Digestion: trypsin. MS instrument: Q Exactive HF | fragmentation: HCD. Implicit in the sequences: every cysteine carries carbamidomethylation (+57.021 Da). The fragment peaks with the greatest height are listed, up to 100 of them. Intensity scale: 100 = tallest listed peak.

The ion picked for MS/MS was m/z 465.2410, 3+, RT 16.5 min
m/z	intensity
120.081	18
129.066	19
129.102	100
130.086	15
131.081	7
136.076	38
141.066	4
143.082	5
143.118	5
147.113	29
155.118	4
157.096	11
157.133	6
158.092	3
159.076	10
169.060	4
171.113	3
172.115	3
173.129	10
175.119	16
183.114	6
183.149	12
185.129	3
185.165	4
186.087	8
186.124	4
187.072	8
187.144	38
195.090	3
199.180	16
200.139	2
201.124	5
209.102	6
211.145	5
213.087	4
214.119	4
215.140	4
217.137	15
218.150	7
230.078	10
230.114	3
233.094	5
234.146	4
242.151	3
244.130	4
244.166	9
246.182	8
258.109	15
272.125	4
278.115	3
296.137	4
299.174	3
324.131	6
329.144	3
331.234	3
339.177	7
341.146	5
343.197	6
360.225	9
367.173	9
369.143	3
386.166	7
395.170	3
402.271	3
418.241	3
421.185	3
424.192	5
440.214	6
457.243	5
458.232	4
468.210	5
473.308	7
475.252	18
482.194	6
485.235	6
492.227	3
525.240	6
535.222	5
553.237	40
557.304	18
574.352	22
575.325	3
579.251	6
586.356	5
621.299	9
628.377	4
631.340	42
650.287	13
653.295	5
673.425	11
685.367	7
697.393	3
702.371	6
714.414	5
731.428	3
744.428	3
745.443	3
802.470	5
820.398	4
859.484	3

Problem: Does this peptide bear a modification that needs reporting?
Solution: None.

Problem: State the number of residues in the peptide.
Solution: 14 amino acid residues.

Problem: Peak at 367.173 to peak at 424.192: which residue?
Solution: The difference is 57.019, which corresponds to glycine (G), residue mass 57.021.

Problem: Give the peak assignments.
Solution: 147.11 = y1, 246.18 = y2, 360.23 = y3, 475.25 = y4, 631.34 = y6, 744.43 = y7, 159.08 = b2, 230.11 = b3, 367.17 = b4, 424.19 = b5, 553.24 = b6, 650.29 = b7, 820.40 = b9, 129.10 = y1-H2O, 130.09 = y1-NH3, 343.20 = y3-NH3, 457.24 = y4-H2O, 458.23 = y4-NH3, 141.07 = b2-H2O, 535.22 = b6-H2O, 131.08 = a2, 339.18 = a4, 525.24 = a6, 272.13 = internal-GVD, 296.14 = internal-SAH, 324.13 = internal-HGE, 329.14 = internal-VDN, 386.17 = internal-GVDN, 395.17 = internal-AHGE, 421.19 = internal-HGEP

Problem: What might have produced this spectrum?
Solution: ASAHGEPLGVDNVK - 0.99